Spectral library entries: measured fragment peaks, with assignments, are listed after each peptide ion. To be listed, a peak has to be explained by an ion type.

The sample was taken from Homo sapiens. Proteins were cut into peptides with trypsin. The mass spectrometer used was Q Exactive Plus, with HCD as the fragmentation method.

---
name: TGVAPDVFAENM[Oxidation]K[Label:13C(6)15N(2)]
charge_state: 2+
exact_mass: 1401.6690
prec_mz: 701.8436
mzs: [155.127, 157.098, 159.077, 169.098, 171.113, 185.093, 213.087, 228.135, 230.150, 240.134, 258.145, 284.124, 301.188, 311.172, 312.155, 329.182, 352.207, 383.191, 416.206, 459.226, 481.250, 505.756, 530.262, 537.754, 541.272, 545.248, 552.287, 573.277, 616.285, 659.305, 699.356, 763.355, 798.427, 862.424, 913.454, 1010.506, 1056.495, 1057.476, 1074.505, 1081.542, 1145.542]
intensities: [2, 3, 32, 3, 5, 6, 23, 4, 5, 4, 100, 7, 6, 5, 15, 16, 4, 4, 10, 3, 3, 5, 4, 23, 4, 10, 7, 6, 20, 5, 12, 23, 7, 13, 6, 44, 3, 4, 55, 10, 13]
annotation: ["y1", "internal-GV", "b2", "internal-AP", "internal-VA", "internal-PD-CO", "internal-PD", "internal-GVA", "a3", "b3-H2O", "b3", "internal-APD", "a4", "b4-H2O", "internal-PDV", "b4", "y3-CH4SO", "internal-VAPD", "y3", "internal-PDVF", "y4-CH4SO", "y9-CH4SO^2+", "internal-PDVFA", "y9^2+", "y10-CH4SO^2+", "y4", "y5-CH4SO", "y10^2+", "y5", "internal-PDVFAE", "y6-CH4SO", "y6", "y7-CH4SO", "y7", "y8-CH4SO", "y9-CH4SO", "y9-H2O", "y9-NH3", "y9", "y10-CH4SO", "y10"]
Probability: 99%

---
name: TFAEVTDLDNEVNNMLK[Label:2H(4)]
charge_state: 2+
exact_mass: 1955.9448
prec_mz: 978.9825
mzs: [151.139, 173.092, 183.114, 191.118, 201.087, 201.123, 219.113, 221.129, 229.119, 249.124, 264.222, 300.156, 302.150, 320.161, 348.155, 360.133, 395.265, 421.208, 431.192, 449.203, 509.305, 520.276, 530.260, 548.273, 623.349, 631.314, 722.417, 746.363, 851.464, 965.500, 1080.527, 1193.612, 1291.610, 1308.636, 1391.663, 1392.668, 1409.693, 1508.740, 1637.807, 1708.851]
intensities: [8, 7, 7, 4, 34, 17, 9, 100, 7, 80, 12, 20, 5, 46, 8, 4, 5, 13, 11, 52, 11, 8, 11, 8, 34, 4, 18, 4, 7, 24, 37, 22, 5, 30, 5, 8, 71, 20, 8, 12]
annotation: ["y1", "internal-AE-CO", "internal-VT-H2O", "internal-FA-CO", "internal-AE", "internal-VT", "internal-FA", "a2", "internal-EV", "b2", "y2", "internal-AEV", "b3-H2O", "b3", "internal-FAE", "internal-NNM", "y3", "a4", "b4-H2O", "b4", "y4", "a5", "b5-H2O", "b5", "y5", "b6-H2O", "y6", "y13-NH3^2+", "y7", "y8", "y9", "y10", "y11-NH3", "y11", "y12-H2O", "y12-NH3", "y12", "y13", "y14", "y15"]
Probability: 99%